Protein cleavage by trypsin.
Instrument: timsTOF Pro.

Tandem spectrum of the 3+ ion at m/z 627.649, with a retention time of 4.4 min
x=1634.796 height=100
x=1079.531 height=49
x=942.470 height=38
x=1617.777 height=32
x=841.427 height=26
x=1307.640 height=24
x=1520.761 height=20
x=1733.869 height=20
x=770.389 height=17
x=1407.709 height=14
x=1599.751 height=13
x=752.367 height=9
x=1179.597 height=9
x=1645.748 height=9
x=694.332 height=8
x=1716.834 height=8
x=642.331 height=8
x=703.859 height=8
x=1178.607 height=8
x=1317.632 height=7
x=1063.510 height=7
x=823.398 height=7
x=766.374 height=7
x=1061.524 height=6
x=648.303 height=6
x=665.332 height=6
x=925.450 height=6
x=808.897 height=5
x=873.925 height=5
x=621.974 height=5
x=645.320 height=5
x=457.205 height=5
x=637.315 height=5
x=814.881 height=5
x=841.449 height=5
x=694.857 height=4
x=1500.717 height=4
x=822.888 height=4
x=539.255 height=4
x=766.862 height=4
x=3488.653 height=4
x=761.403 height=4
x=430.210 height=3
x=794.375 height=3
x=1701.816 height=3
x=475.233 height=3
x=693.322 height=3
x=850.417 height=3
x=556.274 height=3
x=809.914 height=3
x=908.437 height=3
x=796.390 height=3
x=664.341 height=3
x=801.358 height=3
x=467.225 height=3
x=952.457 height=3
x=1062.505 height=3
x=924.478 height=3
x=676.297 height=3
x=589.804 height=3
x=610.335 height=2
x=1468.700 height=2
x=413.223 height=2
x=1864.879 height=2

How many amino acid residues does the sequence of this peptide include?
A total of 16 residues.

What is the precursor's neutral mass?
First m/z − 1.00728, then × 3: 1879.925 Da.

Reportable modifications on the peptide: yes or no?
The answer is no.

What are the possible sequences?
FVNNVEVHTAQTQTHR (confidence 99%)

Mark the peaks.
y14 (1634.796), y9 (1079.531), y8 (942.470), y14-NH3 (1617.777), y7 (841.427), y11 (1307.640), y13 (1520.761), y15 (1733.869), y6 (770.389), y6-H2O (752.367), y15-NH3 (1716.834), y5 (642.331), y12(2+) (703.859), y10 (1178.607), y9-H2O (1061.524), y8-NH3 (925.450), y14-H2O(2+) (808.897), p-NH3(3+) (621.974), y11-H2O(2+) (645.320), int NNVE (457.205), y12-H2O(2+) (694.857), b4 (475.233), b10(2+) (556.274), int EVHT (467.225), y9-NH3 (1062.505), y10(2+) (589.804), b13 (1468.700), y3 (413.223)

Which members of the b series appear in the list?
b4, b10 and b13.

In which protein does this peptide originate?
Immunoglobulin heavy constant gamma 2A (Ighg2a, P01865), residues 160 to 175 (shared; other genes: 9).

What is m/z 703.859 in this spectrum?
The ion observed at m/z 703.859 is y12(2+). It represents the last 12 residues (VEVHTAQTQTHR), charge 2+.

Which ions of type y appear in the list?
y3, y5, y6, y7, y8, y9, y10, y11, y12, y13, y14 and y15.